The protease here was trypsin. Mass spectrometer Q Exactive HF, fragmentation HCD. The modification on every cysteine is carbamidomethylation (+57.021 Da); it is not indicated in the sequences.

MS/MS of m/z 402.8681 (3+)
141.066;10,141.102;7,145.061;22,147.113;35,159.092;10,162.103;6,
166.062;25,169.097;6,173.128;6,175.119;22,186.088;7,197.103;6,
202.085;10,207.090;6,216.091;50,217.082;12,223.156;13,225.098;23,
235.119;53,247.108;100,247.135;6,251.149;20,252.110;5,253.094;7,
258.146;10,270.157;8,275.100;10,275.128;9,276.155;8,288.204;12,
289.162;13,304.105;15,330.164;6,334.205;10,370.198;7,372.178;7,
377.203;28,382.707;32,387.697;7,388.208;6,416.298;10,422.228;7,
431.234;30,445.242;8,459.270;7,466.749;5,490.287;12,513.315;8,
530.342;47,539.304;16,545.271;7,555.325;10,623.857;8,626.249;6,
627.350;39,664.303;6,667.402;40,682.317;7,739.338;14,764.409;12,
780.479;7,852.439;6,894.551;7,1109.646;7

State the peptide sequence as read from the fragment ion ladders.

The 3+ precursor ion, m/z 402.8681, has neutral mass 1205.582 Da.

Starting from water plus a proton (19.018), the y series reads from the C-terminus:
y1 147.113: +128.095 = K
y2 276.155: +129.042 = E
y3 377.203: +101.048 = T
y4 490.287: +113.084 = L/I
y5 627.350: +137.063 = H
y6 764.409: +137.059 = H
Taking the last y ion from MH+ leaves 442.18 = an open gap

Partial sequence: <442.18>HHLTEK. L = Leu or Ile.

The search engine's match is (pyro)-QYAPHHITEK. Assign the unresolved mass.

442.18 Da is (pyro)-QYAP, whose residues add up to 442.185.
The whole peptide comes to 1205.583 Da, against 1205.582 measured.

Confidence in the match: confident, 99%
Fragment assignments:
247.108	a2
627.350	y5
147.113	y1
382.707	y6²⁺
431.234	y7²⁺
377.203	y3
490.287	y4
764.409	y6
275.100	b2
258.146	y2-H2O
276.155	y2
372.178	int. PHH
422.228	y7-H2O²⁺
388.208	int. HHI
466.749	y8²⁺